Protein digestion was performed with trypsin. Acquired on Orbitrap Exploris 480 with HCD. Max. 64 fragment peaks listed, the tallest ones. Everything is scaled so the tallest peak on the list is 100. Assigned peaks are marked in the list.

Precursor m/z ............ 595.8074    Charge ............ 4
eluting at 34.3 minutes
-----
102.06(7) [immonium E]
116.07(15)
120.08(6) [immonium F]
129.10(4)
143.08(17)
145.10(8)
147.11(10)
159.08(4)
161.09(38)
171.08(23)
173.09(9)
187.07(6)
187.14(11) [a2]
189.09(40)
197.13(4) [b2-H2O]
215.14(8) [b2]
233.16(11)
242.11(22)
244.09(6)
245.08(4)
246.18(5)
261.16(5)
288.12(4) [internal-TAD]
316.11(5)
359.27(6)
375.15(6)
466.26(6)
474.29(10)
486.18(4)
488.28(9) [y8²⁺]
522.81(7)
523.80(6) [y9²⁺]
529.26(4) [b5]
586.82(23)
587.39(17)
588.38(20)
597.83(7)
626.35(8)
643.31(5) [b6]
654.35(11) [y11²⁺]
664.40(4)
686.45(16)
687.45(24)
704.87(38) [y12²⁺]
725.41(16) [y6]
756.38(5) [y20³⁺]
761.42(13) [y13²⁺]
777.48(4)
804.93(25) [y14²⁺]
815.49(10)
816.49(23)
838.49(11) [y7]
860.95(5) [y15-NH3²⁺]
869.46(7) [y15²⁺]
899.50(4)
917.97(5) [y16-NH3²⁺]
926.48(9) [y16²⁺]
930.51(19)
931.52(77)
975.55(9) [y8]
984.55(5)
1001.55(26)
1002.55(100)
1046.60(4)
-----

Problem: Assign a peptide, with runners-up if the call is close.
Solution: ITADQNESLTNFAHIVSHNLR
Certainty: confident
Other contenders: none
Probably mixed in: STADEVLDLVK (2+, m/z 595.32): 147.11 [y1] | 189.09 [b2] | 246.18 [y2] | 359.27 [y3] | 375.15 [b4] | 474.29 [y4] | 686.45 [y6] | 815.49 [y7] | 930.51 [y8] | 1001.55 [y9]